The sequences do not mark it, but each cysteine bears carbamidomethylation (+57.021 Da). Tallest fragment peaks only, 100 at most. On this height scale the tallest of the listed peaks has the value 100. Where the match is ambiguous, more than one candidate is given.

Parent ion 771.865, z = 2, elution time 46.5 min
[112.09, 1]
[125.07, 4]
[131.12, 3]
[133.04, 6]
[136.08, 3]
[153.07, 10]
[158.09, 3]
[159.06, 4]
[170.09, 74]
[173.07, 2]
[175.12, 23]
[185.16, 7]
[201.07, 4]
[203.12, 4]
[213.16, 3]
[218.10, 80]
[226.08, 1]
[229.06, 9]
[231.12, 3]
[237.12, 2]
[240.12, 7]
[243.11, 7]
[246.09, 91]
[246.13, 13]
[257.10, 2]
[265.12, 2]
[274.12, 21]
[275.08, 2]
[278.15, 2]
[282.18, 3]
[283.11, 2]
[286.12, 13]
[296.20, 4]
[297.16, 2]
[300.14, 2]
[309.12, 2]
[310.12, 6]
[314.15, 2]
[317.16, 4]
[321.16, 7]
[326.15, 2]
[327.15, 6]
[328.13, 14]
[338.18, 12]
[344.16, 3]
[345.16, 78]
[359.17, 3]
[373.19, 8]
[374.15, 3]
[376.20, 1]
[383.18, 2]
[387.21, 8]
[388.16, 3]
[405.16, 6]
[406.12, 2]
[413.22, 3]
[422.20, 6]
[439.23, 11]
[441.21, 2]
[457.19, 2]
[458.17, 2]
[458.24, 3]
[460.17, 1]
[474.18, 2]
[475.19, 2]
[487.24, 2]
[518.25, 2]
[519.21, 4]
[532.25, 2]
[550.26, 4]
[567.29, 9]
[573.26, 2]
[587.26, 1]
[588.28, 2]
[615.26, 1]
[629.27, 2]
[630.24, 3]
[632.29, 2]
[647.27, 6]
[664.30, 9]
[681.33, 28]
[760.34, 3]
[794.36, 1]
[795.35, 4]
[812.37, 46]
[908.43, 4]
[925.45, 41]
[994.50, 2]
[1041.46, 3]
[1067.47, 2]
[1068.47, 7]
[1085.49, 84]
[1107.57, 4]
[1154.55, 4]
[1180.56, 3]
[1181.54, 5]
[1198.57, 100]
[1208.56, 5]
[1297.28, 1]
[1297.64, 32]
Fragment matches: 175.12 y1 +R, 338.18 y2 +Y, 439.23 y3 +T, 567.29 y4 +Q, 681.33 y5 +N, 812.37 y6 +M, 925.45 y7 +L, 1085.49 y8 +C, 1198.57 y9 +L, 1297.64 y10 +V, 246.09 b2 +NM, 345.16 b3 +V, 458.24 b4 +L, 158.09 y1-NH3, 321.16 y2-NH3, 422.20 y3-NH3, 550.26 y4-NH3, 664.30 y5-NH3, 794.36 y6-H2O, 908.43 y7-NH3, 1067.47 y8-H2O, 1068.47 y8-NH3, 1180.56 y9-H2O, 1181.54 y9-NH3, 229.06 b2-NH3, 327.15 b3-H2O, 328.13 b3-NH3, 441.21 b4-NH3, 218.10 a2, 317.16 a3, 185.16 int. VL-CO, 203.12 int. MV-CO, 213.16 int. VL, 231.12 int. MV, 237.12 int. TY-CO, 243.11 int. NQ, 246.13 int. LC-CO, 265.12 int. TY, 274.12 int. LC, 326.15 int. NQT-H2O, 344.16 int. NQT, 359.17 int. LMN, 373.19 int. VLC, 374.15 int. MNQ, 387.21 int. LCL, 405.16 int. CLM, 487.24 int. LMNQ, 518.25 int. LCLM, 519.21 int. CLMN, 112.09 immonium R-NH3, 133.04 immonium C(cam), 136.08 immonium Y
Call: NMVLCLMNQTYR
Confidence: very high
Modified residues: only the fixed ones | Chemical formula: C64H107N19O19S3 | Intensity explained: 79% | Cleavages seen: 10 of 11 | Stretches of unproven order: N1-M2

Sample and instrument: Sample details: run type: standard. Fragmentation = HCD. The sample consists of synthetic peptides.